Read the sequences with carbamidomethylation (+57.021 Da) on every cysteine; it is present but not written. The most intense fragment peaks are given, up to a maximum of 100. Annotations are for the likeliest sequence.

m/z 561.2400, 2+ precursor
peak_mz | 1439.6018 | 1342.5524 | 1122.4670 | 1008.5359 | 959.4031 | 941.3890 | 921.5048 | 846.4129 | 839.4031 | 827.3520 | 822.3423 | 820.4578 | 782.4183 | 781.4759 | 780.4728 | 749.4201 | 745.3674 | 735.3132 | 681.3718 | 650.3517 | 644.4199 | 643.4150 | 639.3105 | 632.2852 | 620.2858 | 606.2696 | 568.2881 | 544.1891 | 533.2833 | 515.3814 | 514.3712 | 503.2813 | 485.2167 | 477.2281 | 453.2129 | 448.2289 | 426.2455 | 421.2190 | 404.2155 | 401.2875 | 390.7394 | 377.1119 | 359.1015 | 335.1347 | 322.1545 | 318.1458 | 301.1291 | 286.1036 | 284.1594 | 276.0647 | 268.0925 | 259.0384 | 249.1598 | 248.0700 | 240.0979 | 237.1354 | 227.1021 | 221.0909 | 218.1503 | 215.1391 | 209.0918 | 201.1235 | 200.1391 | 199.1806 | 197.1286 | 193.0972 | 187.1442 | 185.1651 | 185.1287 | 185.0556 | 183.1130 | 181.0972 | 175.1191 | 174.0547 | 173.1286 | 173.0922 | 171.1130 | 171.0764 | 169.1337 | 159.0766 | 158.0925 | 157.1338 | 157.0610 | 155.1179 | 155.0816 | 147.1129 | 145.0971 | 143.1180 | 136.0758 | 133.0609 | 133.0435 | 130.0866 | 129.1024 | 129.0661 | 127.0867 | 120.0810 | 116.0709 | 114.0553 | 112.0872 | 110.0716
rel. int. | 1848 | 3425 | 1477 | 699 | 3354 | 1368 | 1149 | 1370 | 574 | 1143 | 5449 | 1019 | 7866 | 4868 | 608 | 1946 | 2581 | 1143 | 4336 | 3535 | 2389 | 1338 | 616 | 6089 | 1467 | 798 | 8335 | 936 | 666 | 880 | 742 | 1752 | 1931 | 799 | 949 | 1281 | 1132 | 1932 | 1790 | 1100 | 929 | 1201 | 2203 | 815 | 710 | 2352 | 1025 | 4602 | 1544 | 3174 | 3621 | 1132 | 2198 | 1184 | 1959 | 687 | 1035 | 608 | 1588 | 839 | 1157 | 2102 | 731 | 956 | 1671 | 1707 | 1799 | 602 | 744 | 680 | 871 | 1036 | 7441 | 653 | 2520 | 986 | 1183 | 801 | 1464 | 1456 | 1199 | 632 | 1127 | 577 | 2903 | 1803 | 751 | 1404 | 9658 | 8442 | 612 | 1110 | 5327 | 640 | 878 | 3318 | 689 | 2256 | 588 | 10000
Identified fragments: y1 = 175.1191 | y2 = 322.1545 | y3 = 485.2167 | y4 = 632.2852 | y5 = 745.3674 | y6 = 846.4129 | b2 = 276.0647 | b3 = 377.1119 | y1-NH3 = 158.0925 | y3-CH4SO = 421.2190 | y4-CH4SO = 568.2881 | y5-CH4SO = 681.3718 | y6-CH4SO = 782.4183 | b3-H2O = 359.1015 | a2 = 248.0700 | Imm-R-NH3 = 112.0872 | Imm-F = 120.0810 | Imm-C(cam) = 133.0435 | Imm-Y = 136.0758
Ranked matches: {"DCTIFYM(+15.99)R": 0.99}
Mods: oxidation on M7; Elemental formula: C48H72N12O15S2; Calculated mass: 1120.4682 Da; Precursor mass error: -2.4 ppm; Cleavages seen: 6 of 7; Observed mass: 1120.465 Da; Order not fixed by the main ion series: D1-C2

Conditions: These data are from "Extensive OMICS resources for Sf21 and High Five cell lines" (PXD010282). Organisms in this study: Spodoptera frugiperda and Trichoplusia ni. Sample details: strain: Sf21; material: cells; extract: tryptic peptides, high pH reversed-phase prefractionated; method: MaxQuant Andromeda peak list, HCD FTMS. Enzyme used for proteolysis: trypsin. Charge deconvolution was applied to those fragments whose charge was readable.